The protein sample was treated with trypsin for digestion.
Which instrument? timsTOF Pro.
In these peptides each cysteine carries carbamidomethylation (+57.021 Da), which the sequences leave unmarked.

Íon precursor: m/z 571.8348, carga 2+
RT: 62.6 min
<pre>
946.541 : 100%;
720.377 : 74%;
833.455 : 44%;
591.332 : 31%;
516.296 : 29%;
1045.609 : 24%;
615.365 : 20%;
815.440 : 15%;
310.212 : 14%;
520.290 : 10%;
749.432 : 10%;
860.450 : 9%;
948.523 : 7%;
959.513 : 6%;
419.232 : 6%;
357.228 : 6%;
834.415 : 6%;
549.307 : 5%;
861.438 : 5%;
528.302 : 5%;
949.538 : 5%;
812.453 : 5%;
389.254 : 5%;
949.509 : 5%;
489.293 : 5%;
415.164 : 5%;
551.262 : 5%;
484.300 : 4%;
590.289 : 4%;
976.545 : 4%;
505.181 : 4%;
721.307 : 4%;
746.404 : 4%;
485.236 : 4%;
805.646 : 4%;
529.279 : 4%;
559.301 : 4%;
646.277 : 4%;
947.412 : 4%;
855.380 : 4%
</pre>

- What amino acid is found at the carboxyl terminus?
  Arginine, R.

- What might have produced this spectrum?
  PVLIEAMTLR [near certain]

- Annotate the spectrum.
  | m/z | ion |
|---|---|
| 389.254 | y3 |
| 520.290 | y4 |
| 591.332 | y5 |
| 720.377 | y6 |
| 833.455 | y7 |
| 946.541 | y8 |
| 1045.609 | y9 |
| 310.212 | b3 |
| 815.440 | y7-H2O |

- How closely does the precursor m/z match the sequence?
  The mass error is +1.9 ppm, as the calculated m/z is 571.8337.

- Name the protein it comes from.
  2-oxoisovalerate dehydrogenase subunit alpha (EDS130_LOCUS27464, A0A814ZCA3, Adineta ricciae), residues 322 to 331 (shared; other genes: 10).